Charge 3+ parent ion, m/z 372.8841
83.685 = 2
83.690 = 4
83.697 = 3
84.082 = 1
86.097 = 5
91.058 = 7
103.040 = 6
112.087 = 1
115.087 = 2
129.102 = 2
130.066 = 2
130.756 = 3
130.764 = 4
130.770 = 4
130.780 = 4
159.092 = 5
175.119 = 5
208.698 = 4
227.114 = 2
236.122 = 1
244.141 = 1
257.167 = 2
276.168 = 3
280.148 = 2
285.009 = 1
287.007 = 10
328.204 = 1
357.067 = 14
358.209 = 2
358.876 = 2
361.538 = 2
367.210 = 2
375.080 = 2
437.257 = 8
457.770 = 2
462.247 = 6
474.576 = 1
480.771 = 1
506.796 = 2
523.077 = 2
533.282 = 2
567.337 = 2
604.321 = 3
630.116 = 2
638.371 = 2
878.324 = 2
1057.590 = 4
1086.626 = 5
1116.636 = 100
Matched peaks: 175.119 (y1+ +R), 276.168 (y2+ +T), 462.247 (y3+ +W), 533.282 (y4+ +A), 604.321 (y5+ +A), 437.257 (y7++ +IR), 244.141 (b2+ +SR), 257.167 (b4++ +IR), 328.204 (b6++ +AA), 506.796 (y8-NH3++), 227.114 (b2-NH3+), 567.337 (b5-NH3+), 638.371 (b6-NH3+), 367.210 (p-NH3+++), 1116.636 (p+), 86.097 (L/I immonium), 112.087 (R-NH3 immonium), 159.092 (W immonium)
Best hit: SRIRAAWTR
Confidence: almost certain, 99%
Modified residues: none
Molecular formula: C48H81N19O12
Calculated monoisotopic mass: 1115.6312 Da
Intensity explained: 60%
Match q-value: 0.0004
Protein: Nidogen-1 (NID1, P14543)
Neutral mass: 1115.630 Da
Order taken from the database: S1-R2, I3-R4

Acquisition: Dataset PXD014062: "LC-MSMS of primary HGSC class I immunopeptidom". The sample is from Homo sapiens. Conditions of this sample: material: ovarian tumor tissue; clinical group: high-grade serous ovarian carcinoma; extract: MHC class I immunoprecipitated peptides (W6/32). Keep in mind that nobody digested this sample with a protease before measuring it. The instrument in this experiment was Q Exactive HF.